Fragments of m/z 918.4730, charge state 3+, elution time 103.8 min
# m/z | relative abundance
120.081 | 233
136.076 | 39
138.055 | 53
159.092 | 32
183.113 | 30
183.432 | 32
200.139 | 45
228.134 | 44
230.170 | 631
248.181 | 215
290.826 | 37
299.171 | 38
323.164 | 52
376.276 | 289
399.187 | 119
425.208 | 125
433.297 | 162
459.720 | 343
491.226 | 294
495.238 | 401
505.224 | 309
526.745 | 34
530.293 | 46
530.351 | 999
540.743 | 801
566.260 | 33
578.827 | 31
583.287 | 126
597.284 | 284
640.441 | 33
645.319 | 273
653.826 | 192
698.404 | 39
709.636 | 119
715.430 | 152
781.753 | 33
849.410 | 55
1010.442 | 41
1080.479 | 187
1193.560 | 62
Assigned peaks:
120.081 Imm-F
136.076 Imm-Y
200.139 int NL-CO
228.134 int NL
230.170 intact tag
299.171 int LAN
323.164 b3 2+
376.276 y1
425.208 b5 2+
433.297 y2
505.224 b6 2+
530.293 b2
530.351 y3
540.743 b7 2+
597.284 b8 2+
645.319 b3
653.826 b9 2+
698.404 y5-NH3
715.430 y5
849.410 b5
1080.479 b7
1193.560 b8
Candidate: [TMT6plex]-YHDFGC[Carbamidomethyl]ALLANLFASEGQPGK[TMT6plex]
Certainty: 99%
Error: -2.8 ppm; Explained intensity: 72%; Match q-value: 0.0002; Residues whose order the peaks leave open: Y1-H2, F4-G5, A10-E16, G17-Q18

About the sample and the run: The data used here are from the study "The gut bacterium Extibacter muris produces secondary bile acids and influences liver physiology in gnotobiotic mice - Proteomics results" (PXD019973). Organism of origin: Mus musculus. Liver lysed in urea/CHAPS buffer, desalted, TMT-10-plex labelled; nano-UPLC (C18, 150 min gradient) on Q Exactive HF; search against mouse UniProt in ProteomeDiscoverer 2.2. Recorded for this sample: material: liver. The digesting enzyme was trypsin. Spectra from Q Exactive HF.